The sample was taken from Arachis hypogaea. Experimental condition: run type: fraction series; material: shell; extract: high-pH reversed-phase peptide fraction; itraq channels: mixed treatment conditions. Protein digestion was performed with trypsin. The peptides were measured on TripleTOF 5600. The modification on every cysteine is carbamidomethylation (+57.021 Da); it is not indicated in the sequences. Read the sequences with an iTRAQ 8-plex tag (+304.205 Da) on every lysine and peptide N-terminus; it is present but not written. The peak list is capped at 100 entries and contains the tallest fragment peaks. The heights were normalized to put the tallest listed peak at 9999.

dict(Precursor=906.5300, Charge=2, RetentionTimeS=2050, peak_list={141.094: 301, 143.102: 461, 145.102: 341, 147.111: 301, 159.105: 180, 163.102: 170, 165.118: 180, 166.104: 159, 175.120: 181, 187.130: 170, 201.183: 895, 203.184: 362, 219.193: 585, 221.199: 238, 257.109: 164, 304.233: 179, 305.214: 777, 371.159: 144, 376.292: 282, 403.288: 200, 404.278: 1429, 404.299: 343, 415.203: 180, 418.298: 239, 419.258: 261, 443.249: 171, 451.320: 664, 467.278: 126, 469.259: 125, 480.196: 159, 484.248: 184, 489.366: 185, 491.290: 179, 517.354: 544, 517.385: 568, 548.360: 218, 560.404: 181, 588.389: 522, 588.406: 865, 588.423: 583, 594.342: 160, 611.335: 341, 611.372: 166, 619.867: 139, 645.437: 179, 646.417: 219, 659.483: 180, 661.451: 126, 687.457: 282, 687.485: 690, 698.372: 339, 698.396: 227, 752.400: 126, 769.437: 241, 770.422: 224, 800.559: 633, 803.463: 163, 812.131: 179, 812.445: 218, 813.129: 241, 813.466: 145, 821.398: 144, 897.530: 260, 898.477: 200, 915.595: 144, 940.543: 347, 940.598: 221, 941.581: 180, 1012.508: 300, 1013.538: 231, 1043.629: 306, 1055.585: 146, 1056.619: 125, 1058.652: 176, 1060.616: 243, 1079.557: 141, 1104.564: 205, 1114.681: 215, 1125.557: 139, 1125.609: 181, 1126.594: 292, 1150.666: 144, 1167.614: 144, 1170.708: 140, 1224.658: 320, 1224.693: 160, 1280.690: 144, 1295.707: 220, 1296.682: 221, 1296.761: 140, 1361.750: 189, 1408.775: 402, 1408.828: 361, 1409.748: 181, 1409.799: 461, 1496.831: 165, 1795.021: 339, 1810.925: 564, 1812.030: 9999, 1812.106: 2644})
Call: VLAVLNEASCK, probability 0.99
Modifications: only the fixed ones
Molecular formula: C65[13C]14H138N20[15N]2O23S
Monoisotopic mass: 1811.0436 Da
Precursor mass error: +1.0 ppm
Matched intensity: 20%
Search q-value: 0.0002
Order taken from the database: S9-C10
What each peak is: cleaved tag 305.214, a1 376.292, b1 404.278, y1 451.320, a2 489.366, a3 560.404, b3 588.406, y3 698.372, y4-NH3 752.400, b5 800.559, precursor-H2O++ 897.530, y5 898.477, y6 1012.508, b7 1043.629, b8 1114.681, y7 1125.609, y8 1224.658, y9 1295.707, b10 1361.750, y10 1408.775